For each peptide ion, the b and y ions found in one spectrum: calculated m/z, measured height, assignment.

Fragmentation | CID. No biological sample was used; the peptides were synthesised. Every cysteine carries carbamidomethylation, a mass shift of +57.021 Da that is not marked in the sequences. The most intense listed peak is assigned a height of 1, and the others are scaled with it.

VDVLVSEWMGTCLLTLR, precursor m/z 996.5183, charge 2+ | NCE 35
288.203; 0.02 "y2"
314.171; 0.02 "b3"
389.251; 0.48 "y3"
427.255; 0.08 "b4"
467.263; 0.03 "y8 2+"
502.335; 0.15 "y4"
526.324; 0.11 "b5"
613.356; 0.04 "b6"
615.419; 0.13 "y5"
625.823; 0.01 "y10 2+"
690.344; 0.02 "y11 2+"
742.398; 0.11 "b7"
775.449; 0.30 "y6"
783.394; 0.02 "y13 2+"
876.497; 0.26 "y7"
889.471; 0.01 "y15 2+"
928.477; 0.25 "b8"
933.519; 1.00 "y8"
1059.518; 0.34 "b9"
1064.559; 0.55 "y9"
1116.539; 0.08 "b10"
1217.587; 0.10 "b11"
1250.638; 0.44 "y10"
1377.618; 0.10 "b12"
1379.681; 0.06 "y11"
1466.713; 0.40 "y12"
1490.702; 0.11 "b13"
1565.781; 0.08 "y13"
1603.786; 0.44 "b14"
1704.833; 0.14 "b15"
1817.918; 0.14 "b16"

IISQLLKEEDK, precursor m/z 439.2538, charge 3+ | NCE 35
147.113; 0.01 "y1"
227.175; 0.06 "b2"
262.140; 0.02 "y2"
314.207; 0.01 "b3"
324.664; 0.01 "y5 2+"
381.206; 0.01 "y6 2+"
391.182; 0.01 "y3"
398.768; 0.01 "b7 2+"
442.266; 0.01 "b4"
463.289; 0.01 "b8 2+"
501.777; 0.01 "y8 2+"
520.225; 0.01 "y4"
527.811; 0.01 "b9 2+"
545.293; 1.00 "y9 2+"
555.350; 0.01 "b5"
585.324; 0.01 "b10 2+"
601.835; 0.22 "y10 2+"
648.320; 0.01 "y5"
668.434; 0.01 "b6"
761.404; 0.01 "y6"
796.529; 0.01 "b7"
874.488; 0.01 "y7"
925.572; 0.01 "b8"
1002.547; 0.01 "y8"
1054.614; 0.01 "b9"

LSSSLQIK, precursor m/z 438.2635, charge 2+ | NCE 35
147.113; 0.02 "y1"
201.123; 0.32 "b2"
260.197; 0.04 "y2"
288.155; 0.01 "b3"
294.689; 0.01 "y5 2+"
338.205; 0.04 "y6 2+"
375.187; 0.01 "b4"
381.721; 0.01 "y7 2+"
388.255; 0.05 "y3"
488.271; 0.02 "b5"
501.340; 0.06 "y4"
588.372; 0.10 "y5"
616.330; 0.02 "b6"
675.404; 1.00 "y6"
729.414; 0.04 "b7"
762.436; 0.22 "y7"

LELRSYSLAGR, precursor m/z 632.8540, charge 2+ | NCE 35
232.140; 0.01 "y2"
243.134; 0.02 "b2"
252.150; 0.01 "y5 2+"
300.179; 0.01 "b5 2+"
303.178; 0.01 "y3"
333.682; 0.01 "y6 2+"
356.218; 0.01 "b3"
377.198; 0.01 "y7 2+"
381.711; 0.01 "b6 2+"
416.262; 0.01 "y4"
425.227; 0.01 "b7 2+"
455.249; 0.01 "y8 2+"
481.769; 0.01 "b8 2+"
503.294; 0.05 "y5"
511.791; 1.00 "y9 2+"
517.287; 0.01 "b9 2+"
545.798; 0.01 "b10 2+"
576.312; 0.01 "y10 2+"
599.351; 0.01 "b5"
666.357; 0.02 "y6"
753.389; 0.09 "y7"
762.414; 0.01 "b6"
849.446; 0.01 "b7"
909.490; 0.01 "y8"
962.531; 0.03 "b8"
1022.574; 0.01 "y9"
1033.568; 0.03 "b9"
1090.589; 0.03 "b10"

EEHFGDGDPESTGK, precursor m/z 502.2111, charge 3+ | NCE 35
147.113; 0.01 "y1"
153.095; 0.01 "y3 2+"
196.611; 0.01 "y4 2+"
204.134; 0.01 "y2"
259.092; 0.01 "b2"
261.132; 0.01 "y5 2+"
272.114; 0.01 "b4 2+"
300.624; 0.04 "b5 2+"
305.182; 0.01 "y3"
309.658; 1.00 "y6 2+"
358.138; 0.01 "b6 2+"
367.172; 0.03 "y7 2+"
386.648; 0.01 "b7 2+"
392.214; 0.07 "y4"
395.682; 0.01 "y8 2+"
444.162; 0.17 "b8 2+"
453.196; 0.01 "y9 2+"
481.707; 0.01 "y10 2+"
492.688; 0.13 "b9 2+"
521.257; 0.06 "y5"
555.241; 0.01 "y11 2+"
557.210; 0.02 "b10 2+"
600.241; 0.02 "b5"
618.309; 0.52 "y6"
623.770; 0.01 "y12 2+"
651.249; 0.02 "b12 2+"
679.760; 0.01 "b13 2+"
688.292; 0.01 "y13 2+"
715.268; 0.01 "b6"
733.336; 0.01 "y7"
772.290; 0.01 "b7"
790.358; 0.01 "y8"
887.317; 0.14 "b8"
905.385; 0.01 "y9"
962.406; 0.01 "y10"

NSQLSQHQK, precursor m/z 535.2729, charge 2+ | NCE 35
202.082; 0.07 "b2"
275.171; 0.27 "y2"
314.164; 0.04 "y5 2+"
330.141; 0.64 "b3"
398.191; 0.07 "b7 2+"
412.230; 0.29 "y3"
434.735; 0.41 "y7 2+"
443.225; 0.33 "b4"
462.220; 0.14 "b8 2+"
478.251; 0.47 "y8 2+"
530.257; 0.04 "b5"
540.289; 0.02 "y4"
627.321; 0.89 "y5"
658.315; 0.11 "b6"
740.405; 1.00 "y6"
795.374; 0.56 "b7"
868.464; 0.12 "y7"
923.433; 0.36 "b8"
955.496; 0.05 "y8"

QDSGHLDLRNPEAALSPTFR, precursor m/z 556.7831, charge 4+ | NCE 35
175.119; 0.01 "y1"
212.121; 0.01 "y3 2+"
244.093; 0.01 "b2"
260.648; 0.31 "y4 2+"
263.106; 0.01 "b5 2+"
304.164; 0.18 "y5 2+"
319.648; 0.01 "b6 2+"
322.187; 0.03 "y2"
331.125; 0.01 "b3"
341.505; 0.01 "b9 3+"
360.706; 0.06 "y6 2+"
377.162; 0.01 "b7 2+"
388.146; 0.01 "b4"
396.224; 0.02 "y7 2+"
423.235; 0.12 "y3"
431.743; 0.03 "y8 2+"
453.577; 0.01 "y12 3+"
454.885; 0.08 "b12 3+"
478.564; 0.12 "b13 3+"
491.272; 0.03 "y13 3+"
496.264; 0.48 "y9 2+"
502.243; 0.36 "b14 3+"
520.288; 1.00 "y4"
525.205; 0.02 "b5"
539.938; 0.14 "b15 3+"
544.790; 0.01 "y10 2+"
567.309; 0.01 "y15 3+"
601.299; 0.01 "b17 3+"
601.812; 0.01 "y11 2+"
607.320; 0.69 "y5"
612.995; 0.01 "y16 3+"
632.003; 0.02 "y17 3+"
634.982; 0.01 "b18 3+"
638.289; 0.01 "b6"
661.013; 0.09 "y18 3+"
681.823; 0.05 "b12 2+"
684.004; 0.01 "b19 3+"
699.355; 0.09 "y19 3+"
717.342; 0.20 "b13 2+"
720.404; 0.18 "y6"
736.404; 0.66 "y13 2+"
752.861; 0.87 "b14 2+"
753.316; 0.87 "b7"
791.441; 0.06 "y7"
793.918; 0.07 "y14 2+"
809.403; 0.35 "b15 2+"
850.460; 0.03 "y15 2+"
852.919; 0.13 "b16 2+"
862.478; 0.06 "y8"
866.400; 0.01 "b8"
901.445; 0.01 "b17 2+"
1022.501; 0.01 "b9"
1088.573; 0.01 "y10"
1136.544; 0.01 "b10"
1233.597; 0.01 "b11"